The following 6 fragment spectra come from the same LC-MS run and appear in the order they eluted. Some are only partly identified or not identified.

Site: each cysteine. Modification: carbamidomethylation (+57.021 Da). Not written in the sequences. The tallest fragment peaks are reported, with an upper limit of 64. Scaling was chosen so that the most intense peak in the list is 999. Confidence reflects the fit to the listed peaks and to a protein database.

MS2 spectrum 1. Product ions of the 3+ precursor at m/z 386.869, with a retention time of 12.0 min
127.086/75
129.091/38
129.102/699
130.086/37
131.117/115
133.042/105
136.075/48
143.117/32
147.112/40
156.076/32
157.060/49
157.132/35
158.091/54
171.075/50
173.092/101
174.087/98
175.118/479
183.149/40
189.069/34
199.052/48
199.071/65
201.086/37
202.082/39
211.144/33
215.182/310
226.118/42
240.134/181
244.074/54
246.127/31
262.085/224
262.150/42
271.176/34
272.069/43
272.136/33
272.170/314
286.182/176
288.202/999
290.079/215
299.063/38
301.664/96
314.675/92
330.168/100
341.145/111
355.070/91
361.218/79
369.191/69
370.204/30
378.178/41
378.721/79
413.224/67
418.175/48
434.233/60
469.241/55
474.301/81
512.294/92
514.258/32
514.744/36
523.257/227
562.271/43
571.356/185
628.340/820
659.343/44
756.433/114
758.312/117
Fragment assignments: 175.118 (y1 +R), 288.202 (y2 +I), 628.340 (y5 +PQD), 314.675 (y5²⁺), 756.433 (y6 +K), 378.721 (y6²⁺), 523.257 (y8²⁺ +CE), 158.091 (y1-NH3), 271.176 (y2-NH3), 514.258 (y4-NH3), 370.204 (y6-NH3²⁺), 434.233 (y7-H2O²⁺), 514.744 (y8-NH3²⁺), 246.127 (a2), 341.145 (internal PQD), 418.175 (internal CEK), 469.241 (internal KPQD), 133.042 (imm. C(cam))
Possible peptides:
  ICEKPQDIR (prob. 0.99)
Modified residues: only the fixed ones | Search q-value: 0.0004 | Protein match: Mucin-2 (Muc5b, E9Q5I3)

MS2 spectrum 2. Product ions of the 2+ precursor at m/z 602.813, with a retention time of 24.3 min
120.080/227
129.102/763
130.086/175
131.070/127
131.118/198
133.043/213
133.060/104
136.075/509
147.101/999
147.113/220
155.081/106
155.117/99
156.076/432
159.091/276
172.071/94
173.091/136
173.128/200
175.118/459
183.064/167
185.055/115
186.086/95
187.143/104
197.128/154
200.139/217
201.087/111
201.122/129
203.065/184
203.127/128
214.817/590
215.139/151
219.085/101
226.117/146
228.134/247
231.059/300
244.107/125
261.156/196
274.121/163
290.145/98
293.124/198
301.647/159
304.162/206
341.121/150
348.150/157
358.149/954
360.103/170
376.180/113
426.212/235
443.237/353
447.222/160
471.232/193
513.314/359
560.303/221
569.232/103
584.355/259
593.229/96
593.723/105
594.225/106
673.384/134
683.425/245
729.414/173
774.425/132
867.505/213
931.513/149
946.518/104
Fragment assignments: 175.118 (y1 +R), 513.314 (y4 +PQL), 584.355 (y5 +A), 683.425 (y6 +V), 931.513 (y8 +TM[Oxidation]), 274.121 (b2 +LC), 867.505 (y8-CH4SO), 133.043 (imm. C(cam))
Possible peptides:
  LCTM[Oxidation]VAPQLR (prob. 0.90)
Modified residues: oxidation on M4 | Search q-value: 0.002 | Protein match: Protein-cysteine N-palmitoyltransferase HHAT-like protein (Hhatl, Q9D1G3)

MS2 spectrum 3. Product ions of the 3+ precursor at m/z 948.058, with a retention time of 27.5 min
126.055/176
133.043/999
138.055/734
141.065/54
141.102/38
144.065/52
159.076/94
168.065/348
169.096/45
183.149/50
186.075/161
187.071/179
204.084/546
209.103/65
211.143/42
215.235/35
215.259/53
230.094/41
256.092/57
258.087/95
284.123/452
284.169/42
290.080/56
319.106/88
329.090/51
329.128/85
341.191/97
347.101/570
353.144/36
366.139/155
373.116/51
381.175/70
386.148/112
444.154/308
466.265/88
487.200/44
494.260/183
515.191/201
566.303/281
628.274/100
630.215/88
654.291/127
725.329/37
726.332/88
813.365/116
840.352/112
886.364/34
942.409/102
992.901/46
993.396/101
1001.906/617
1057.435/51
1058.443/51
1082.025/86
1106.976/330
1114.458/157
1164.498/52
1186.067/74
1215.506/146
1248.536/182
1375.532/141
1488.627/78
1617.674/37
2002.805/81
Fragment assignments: 284.169 (y2 +HK), 341.191 (y3 +G), 566.303 (y5 +PQ), 726.332 (y6 +C), 813.365 (y7 +S), 942.409 (y8 +E), 1057.435 (y9 +D), 1114.458 (y10 +G), 1215.506 (y11 +T), 1375.532 (y12 +C), 1488.627 (y13 +L), 1617.674 (y14 +E), 2002.805 (y17 +PCQ), 1001.906 (y17²⁺), 1058.443 (y18²⁺ +L), 1106.976 (y19²⁺ +P), 1164.498 (y20²⁺ +D), 1248.536 (y22²⁺ +PA), 187.071 (b2 +GE), 347.101 (b3 +C), 444.154 (b4 +P), 515.191 (b5 +A), 630.215 (b6 +D), 840.352 (b8 +PL), 992.901 (y17-H2O²⁺), 993.396 (y17-NH3²⁺), 329.090 (b3-H2O), 159.076 (a2), 319.106 (a3), 487.200 (a5), 141.102 (internal PA-CO), 169.096 (internal PA), 183.149 (internal PL-CO), 211.143 (internal PL), 284.123 (internal PAD), 290.080 (internal EC), 329.128 (internal CPA), 381.175 (internal PADP), 386.148 (internal PCQ), 494.260 (internal PADPL), 628.274 (internal PCQEL), 725.329 (internal PLPCQE), 133.043 (imm. C(cam))
Possible peptides:
  GECPADPLPCQELCTGDESCPQGHK (prob. 0.99)
Modified residues: only the fixed ones | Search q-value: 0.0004 | Protein match: WAP four-disulfide core domain protein 3 (Wfdc3, Q14AE4)

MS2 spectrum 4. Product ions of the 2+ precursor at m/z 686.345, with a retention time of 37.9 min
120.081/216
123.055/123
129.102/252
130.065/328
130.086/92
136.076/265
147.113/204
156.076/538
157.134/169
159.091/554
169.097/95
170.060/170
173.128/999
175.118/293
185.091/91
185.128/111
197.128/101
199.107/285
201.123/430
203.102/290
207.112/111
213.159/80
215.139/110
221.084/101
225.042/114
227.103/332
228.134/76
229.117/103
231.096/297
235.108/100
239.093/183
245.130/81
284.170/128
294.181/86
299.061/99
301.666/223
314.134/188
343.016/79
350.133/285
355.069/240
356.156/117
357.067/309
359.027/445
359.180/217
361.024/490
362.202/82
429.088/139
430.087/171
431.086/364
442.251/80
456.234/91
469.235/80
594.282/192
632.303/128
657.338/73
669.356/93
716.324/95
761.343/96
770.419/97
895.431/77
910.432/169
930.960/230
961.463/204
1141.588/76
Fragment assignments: 147.113 (y1 +K), 284.170 (y2 +H), 657.338 (y5 +EIM), 770.419 (y6 +L), 442.251 (y7²⁺ +L), 1141.588 (y9 +EE), 231.096 (b2 +TE), 129.102 (y1-H2O), 130.086 (y1-NH3), 203.102 (a2)
Possible peptides:
  TEEELLEIMHK (prob. 0.90)
Modified residues: none | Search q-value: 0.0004 | Protein match: Carboxylesterase 1F (Ces1f, Q91WU0)

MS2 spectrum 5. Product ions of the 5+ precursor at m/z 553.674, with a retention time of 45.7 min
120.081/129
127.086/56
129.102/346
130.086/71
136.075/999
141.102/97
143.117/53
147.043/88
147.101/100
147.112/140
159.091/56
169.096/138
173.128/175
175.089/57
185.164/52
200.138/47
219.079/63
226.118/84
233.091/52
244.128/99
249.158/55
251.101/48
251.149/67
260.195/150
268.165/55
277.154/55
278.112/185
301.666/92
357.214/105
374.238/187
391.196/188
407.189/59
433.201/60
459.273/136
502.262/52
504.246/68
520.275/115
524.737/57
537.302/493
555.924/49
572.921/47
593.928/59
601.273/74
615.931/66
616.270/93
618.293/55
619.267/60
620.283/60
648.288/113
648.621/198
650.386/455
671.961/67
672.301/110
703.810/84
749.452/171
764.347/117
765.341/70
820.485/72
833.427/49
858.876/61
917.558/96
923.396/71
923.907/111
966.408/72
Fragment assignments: 147.112 (y1 +K), 260.195 (y2 +L), 374.238 (y3 +N), 537.302 (y4 +Y), 650.386 (y5 +L), 749.452 (y6 +V), 407.189 (b3 +YDK), 520.275 (b4 +I), 764.347 (b6 +ED), 966.408 (b8 +MA), 129.102 (y1-H2O), 130.086 (y1-NH3), 357.214 (y3-NH3), 502.262 (b4-H2O), 251.101 (a2), 244.128 (internal DK), 249.158 (internal LY-CO), 251.149 (internal HL), 277.154 (internal LY), 278.112 (internal YN), 391.196 (internal LYN), 136.075 (imm. Y)
Possible peptides:
  YDKIEDMAMM[Oxidation]THLHEPGVLYNLK (prob. 0.35)
  YDKIEDMAM[Oxidation]MTHLHEPGVLYNLK (prob. 0.35)
  YDKIEDM[Oxidation]AMMTHLHEPGVLYNLK (prob. 0.10)
  YDKIEDMAMMTHLHEP[Oxidation]GVLYNLK (prob. 0.05)
Protein match: Myosin-8 (Myh8, P13542)

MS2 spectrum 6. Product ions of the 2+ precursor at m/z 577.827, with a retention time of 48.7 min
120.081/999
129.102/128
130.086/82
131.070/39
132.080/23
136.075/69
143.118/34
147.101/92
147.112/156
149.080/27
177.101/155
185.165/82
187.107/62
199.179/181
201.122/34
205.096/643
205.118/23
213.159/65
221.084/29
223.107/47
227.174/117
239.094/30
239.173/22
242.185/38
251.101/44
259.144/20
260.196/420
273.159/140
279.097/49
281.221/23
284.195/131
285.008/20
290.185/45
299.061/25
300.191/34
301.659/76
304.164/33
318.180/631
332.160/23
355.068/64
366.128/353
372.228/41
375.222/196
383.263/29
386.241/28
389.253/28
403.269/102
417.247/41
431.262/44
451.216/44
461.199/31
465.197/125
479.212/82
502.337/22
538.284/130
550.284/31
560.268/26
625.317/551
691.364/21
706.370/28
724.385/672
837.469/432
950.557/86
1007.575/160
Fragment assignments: 147.112 (y1 +K), 260.196 (y2 +L), 375.222 (y3 +D), 538.284 (y4 +Y), 625.317 (y5 +S), 724.385 (y6 +V), 837.469 (y7 +L), 950.557 (y8 +L), 1007.575 (y9 +G), 205.096 (b2 +FG), 318.180 (b3 +L), 431.262 (b4 +L), 129.102 (y1-H2O), 130.086 (y1-NH3), 242.185 (y2-H2O), 706.370 (y6-H2O), 177.101 (a2), 290.185 (a3), 403.269 (a4), 185.165 (internal LV-CO), 187.107 (internal VS), 199.179 (internal LL-CO), 213.159 (internal LV), 223.107 (internal SY-CO), 227.174 (internal LL), 251.101 (internal SY), 279.097 (internal YD), 284.195 (internal GLL), 300.191 (internal LVS), 366.128 (internal SYD), 383.263 (internal GLLV), 465.197 (internal VSYD), 479.212 (internal SYDL), 120.081 (imm. F), 136.075 (imm. Y)
Possible peptides:
  FGLLVSYDLK (prob. 0.99)
Modified residues: none | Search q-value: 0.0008 | Protein match: Mucin-2 (Fcgbpl1, E9PVG8)

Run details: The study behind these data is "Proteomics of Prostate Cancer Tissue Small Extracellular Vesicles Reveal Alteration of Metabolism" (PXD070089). Species sampled: Mus musculus. sEVs isolated by ultracentrifugation with an iodixanol cushion; urea lysis, reduction and alkylation, acetone precipitation, trypsin digestion, C18 desalting; label-free LC-MS/MS on a Q Exactive HF. Sample conditions: material: prostate tissue small extracellular vesicles; extract: ultracentrifugation with iodixanol density cushion. Proteolysis was carried out with trypsin. The spectra come from Q Exactive HF, and fragmentation was by HCD.